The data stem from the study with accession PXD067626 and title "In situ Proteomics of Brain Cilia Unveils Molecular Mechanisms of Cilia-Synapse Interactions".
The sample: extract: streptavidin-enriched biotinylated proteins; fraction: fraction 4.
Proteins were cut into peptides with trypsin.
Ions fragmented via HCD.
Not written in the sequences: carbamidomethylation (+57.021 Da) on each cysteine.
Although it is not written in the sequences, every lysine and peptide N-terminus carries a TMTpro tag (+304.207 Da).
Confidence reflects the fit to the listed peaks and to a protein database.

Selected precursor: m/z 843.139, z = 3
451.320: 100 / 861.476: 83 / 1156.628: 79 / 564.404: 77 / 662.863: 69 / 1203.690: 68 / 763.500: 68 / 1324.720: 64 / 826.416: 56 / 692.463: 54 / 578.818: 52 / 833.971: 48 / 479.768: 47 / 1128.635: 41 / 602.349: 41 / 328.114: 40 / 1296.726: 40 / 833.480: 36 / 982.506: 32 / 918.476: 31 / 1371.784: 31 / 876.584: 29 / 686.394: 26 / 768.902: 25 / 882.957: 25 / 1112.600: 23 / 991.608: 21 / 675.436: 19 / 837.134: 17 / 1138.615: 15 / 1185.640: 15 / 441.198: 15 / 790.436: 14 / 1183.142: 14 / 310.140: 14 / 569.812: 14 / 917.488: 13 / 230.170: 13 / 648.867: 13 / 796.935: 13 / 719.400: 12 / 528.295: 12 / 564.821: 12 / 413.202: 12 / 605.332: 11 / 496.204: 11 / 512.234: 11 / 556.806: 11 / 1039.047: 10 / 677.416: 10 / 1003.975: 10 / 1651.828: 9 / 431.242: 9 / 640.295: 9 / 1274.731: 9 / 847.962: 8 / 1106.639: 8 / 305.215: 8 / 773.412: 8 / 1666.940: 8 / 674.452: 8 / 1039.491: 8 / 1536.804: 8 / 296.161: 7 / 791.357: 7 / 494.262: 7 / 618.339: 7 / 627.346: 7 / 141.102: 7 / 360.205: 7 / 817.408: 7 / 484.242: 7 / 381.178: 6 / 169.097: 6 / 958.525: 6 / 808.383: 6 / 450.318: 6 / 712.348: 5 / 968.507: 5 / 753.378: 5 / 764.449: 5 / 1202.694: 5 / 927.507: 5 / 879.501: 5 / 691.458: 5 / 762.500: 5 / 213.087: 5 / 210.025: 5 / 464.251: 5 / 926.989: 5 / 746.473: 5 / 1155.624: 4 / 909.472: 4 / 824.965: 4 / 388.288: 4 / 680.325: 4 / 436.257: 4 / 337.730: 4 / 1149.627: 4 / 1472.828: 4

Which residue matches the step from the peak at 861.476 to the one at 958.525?
Observed difference: 97.049. Matching residue: proline (P). Residue mass: 97.053.

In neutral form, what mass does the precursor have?
Neutral mass: 2526.395 Da; formula: (m/z − 1.00728) × 3.

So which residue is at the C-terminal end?
Lysine, K.

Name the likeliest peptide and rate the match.
REEAAPPTPAPDDLAQLK
ID confidence: high, 99%

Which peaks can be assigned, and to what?
141.10 -> int. AP-CO; 169.10 -> int. AP; 213.09 -> int. PD; 296.16 -> int. PPT; 305.22 -> intact tag; 328.11 -> int. PDD; 360.21 -> b3^2+; 381.18 -> int. PAPD; 431.24 -> b5^2+; 441.20 -> int. PDDL; 451.32 -> y1; 464.25 -> int. PPTPA; 479.77 -> b6^2+; 496.20 -> int. PAPDD; 512.23 -> int. PDDLA; 528.30 -> b7^2+; 564.40 -> y2; 569.81 -> b8-H2O^2+; 578.82 -> b8^2+; 602.35 -> y8^2+; 618.34 -> b9-H2O^2+; 627.35 -> b9^2+; 640.30 -> int. PDDLAQ; 662.86 -> b10^2+; 674.45 -> y3-H2O; 675.44 -> y3-NH3; 686.39 -> y10^2+; 692.46 -> y3; 719.40 -> b3; 746.47 -> y4-NH3; 763.50 -> y4; 768.90 -> b12^2+; 773.41 -> b4-NH3; 790.44 -> b4; 817.41 -> b13-H2O^2+; 824.97 -> y13-H2O^2+; 826.42 -> b13^2+; 833.48 -> a5; 833.97 -> y13^2+; 837.13 -> prec-H2O^3+; 861.48 -> b5; 876.58 -> y5; 882.96 -> b14^2+; 909.47 -> b15-H2O^2+; 918.48 -> b15^2+; 958.53 -> b6; 982.51 -> b16^2+; 991.61 -> y6; 1039.05 -> b17^2+; 1106.64 -> y7; 1128.64 -> a8; 1138.62 -> b8-H2O; 1156.63 -> b8; 1203.69 -> y8; 1274.73 -> y9; 1296.73 -> a10; 1324.72 -> b10; 1371.78 -> y10; 1472.83 -> y11; 1536.80 -> b12; 1651.83 -> b13; 1666.94 -> y13

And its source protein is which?
Protein LYRIC (Mtdh, Q80WJ7), residues 89 to 106.

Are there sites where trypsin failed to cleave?
Yes, 1: after R1.

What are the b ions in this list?
b3, b4, b5, b6, b7, b8, b9, b10, b12, b13, b14, b15, b16 and b17.